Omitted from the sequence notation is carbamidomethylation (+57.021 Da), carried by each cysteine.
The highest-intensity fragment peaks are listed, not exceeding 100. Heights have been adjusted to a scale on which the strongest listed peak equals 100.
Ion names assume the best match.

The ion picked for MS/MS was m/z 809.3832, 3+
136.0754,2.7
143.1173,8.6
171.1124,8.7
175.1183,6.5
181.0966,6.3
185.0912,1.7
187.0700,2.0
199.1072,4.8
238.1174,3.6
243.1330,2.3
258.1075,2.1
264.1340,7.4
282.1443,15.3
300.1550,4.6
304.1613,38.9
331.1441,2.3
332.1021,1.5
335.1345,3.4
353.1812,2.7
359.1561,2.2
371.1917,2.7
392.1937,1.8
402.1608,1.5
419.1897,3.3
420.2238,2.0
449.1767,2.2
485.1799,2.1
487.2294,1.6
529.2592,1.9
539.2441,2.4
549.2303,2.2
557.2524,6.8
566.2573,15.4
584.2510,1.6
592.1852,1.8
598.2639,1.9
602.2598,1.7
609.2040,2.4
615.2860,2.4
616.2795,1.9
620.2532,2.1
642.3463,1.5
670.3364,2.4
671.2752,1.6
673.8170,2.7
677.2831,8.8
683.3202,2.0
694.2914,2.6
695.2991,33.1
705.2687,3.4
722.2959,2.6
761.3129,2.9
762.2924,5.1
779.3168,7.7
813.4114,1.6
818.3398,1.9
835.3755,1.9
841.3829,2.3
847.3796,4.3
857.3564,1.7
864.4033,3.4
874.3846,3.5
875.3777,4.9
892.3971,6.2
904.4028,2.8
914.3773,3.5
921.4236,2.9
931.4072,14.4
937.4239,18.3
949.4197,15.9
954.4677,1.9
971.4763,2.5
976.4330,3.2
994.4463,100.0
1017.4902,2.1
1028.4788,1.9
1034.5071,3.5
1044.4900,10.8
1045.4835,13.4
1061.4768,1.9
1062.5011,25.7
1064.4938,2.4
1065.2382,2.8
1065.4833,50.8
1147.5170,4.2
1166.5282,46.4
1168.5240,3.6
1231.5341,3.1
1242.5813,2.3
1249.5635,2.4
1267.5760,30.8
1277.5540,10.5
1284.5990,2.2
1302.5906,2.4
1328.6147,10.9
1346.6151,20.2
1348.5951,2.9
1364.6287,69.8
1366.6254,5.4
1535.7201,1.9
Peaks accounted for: y1 = 175.1183, y2 = 304.1613, y3 = 419.1897, y4 = 566.2573, y5 = 695.2991, y7 = 937.4239, y8 = 994.4463, y9 = 1065.4833, y10 = 1166.5282, y11 = 1267.5760, y12 = 1364.6287, b2 = 171.1124, b8 = 779.3168, b9 = 892.3971, b10 = 949.4197, b11 = 1062.5011, y3-NH3 = 402.1608, y4-NH3 = 549.2303, y5-H2O = 677.2831, y8-H2O = 976.4330, y11-H2O = 1249.5635, y12-H2O = 1346.6151, y12-H2O^2+ = 673.8170, b6-H2O = 487.2294, b7-NH3 = 602.2598, b8-NH3 = 762.2924, b9-H2O = 874.3846, b9-NH3 = 875.3777, b10-H2O = 931.4072, b11-H2O = 1044.4900, b11-NH3 = 1045.4835, b13-H2O = 1242.5813, a2 = 143.1173, a9 = 864.4033, a10 = 921.4236, a11 = 1034.5071, int PT-H2O = 181.0966, int GE = 187.0700, int PT = 199.1072, int EI = 243.1330, int AGE = 258.1075, int PTT-H2O = 282.1443, int PTT = 300.1550, int CIG = 331.1441, int GNC = 332.1021, int YGN = 335.1345, int TAGE = 359.1561, int PTTA = 371.1917, int PTTAGE = 557.2524, Y immonium = 136.0754
Suggested sequence: GIGGYGNCIGIPTTAGEIEFDER (99%)
Modified residues: only the fixed ones
Elemental formula: C104H160N28O37S
Theoretical neutral mass: 2425.1220 Da
Explained intensity: 82%
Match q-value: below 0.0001
Protein match: Phosphoribosylformylglycinamidine synthase subunit PurL (purL, P65900)
Protein positions: 157-179
Observed mass: 2425.128 Da
Order not shown by the fragments: G1-I2, G3-C8, E17-I18

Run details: The sample originates from Staphylococcus aureus. Protease for the digest: trypsin. The spectra were recorded on Orbitrap Fusion Lumos.